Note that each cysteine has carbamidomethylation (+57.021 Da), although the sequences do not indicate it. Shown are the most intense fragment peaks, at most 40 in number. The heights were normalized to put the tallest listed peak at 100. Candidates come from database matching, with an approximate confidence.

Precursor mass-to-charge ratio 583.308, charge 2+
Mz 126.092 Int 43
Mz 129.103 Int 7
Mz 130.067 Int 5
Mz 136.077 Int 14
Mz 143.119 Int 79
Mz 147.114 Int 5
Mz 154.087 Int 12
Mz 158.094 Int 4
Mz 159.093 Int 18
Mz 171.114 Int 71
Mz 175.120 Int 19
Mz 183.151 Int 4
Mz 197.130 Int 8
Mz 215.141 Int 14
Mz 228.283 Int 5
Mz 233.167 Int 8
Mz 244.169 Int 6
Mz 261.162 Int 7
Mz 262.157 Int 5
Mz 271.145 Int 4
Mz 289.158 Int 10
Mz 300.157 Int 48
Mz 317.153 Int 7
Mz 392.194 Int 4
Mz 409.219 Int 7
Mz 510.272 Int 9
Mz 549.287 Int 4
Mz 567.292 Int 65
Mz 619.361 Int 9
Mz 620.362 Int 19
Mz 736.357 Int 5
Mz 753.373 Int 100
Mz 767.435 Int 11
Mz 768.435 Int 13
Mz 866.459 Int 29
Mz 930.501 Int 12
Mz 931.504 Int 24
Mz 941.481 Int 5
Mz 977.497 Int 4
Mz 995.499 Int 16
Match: GLEIWGTFSR
Estimated confidence: near certain
PTMs: none | Matched intensity: 65% | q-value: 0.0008 | From protein: AP complex subunit beta (A0A8R1WL72) | Location: 700-709 | Organism: Bombyx mori
Assignments: 143.119 = a2, 158.094 = y1-NH3, 159.093 = imm(W), 171.114 = b2, 175.120 = y1, 300.157 = b3, 392.194 = y3-NH3, 409.219 = y3, 510.272 = y4, 549.287 = y5-H2O, 567.292 = y5, 753.373 = y6, 866.459 = y7, 977.497 = y8-H2O, 995.499 = y8

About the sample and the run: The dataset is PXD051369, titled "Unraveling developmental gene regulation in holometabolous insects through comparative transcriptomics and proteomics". Sample from Bombyx mori. The sample: material: whole animal; time: egg, freshly laid (white); stage: egg. Proteins were digested with trypsin. MS instrument: Orbitrap Exploris 480 | fragmentation: HCD.